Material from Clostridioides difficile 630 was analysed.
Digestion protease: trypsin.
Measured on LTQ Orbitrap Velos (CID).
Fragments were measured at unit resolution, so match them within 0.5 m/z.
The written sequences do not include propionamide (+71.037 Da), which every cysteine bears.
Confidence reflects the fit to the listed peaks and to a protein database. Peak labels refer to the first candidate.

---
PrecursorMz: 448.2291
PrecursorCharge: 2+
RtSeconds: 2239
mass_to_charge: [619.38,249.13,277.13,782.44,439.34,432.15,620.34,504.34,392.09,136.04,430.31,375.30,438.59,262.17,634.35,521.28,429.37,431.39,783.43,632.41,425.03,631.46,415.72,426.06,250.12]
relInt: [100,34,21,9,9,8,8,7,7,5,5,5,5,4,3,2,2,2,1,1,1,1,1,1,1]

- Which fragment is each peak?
  262.17  y2+
375.30  y3+
504.34  y4+
619.38  y5+
782.44  y6+
277.13  b2+
521.28  b4+
634.35  b5+
249.13  a2+
439.34  prec-H2O++
136.04  Imm-Y
620.34  y5+ iso1
783.43  y6+ iso1

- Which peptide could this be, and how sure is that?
  LYDELSR - secure, 99%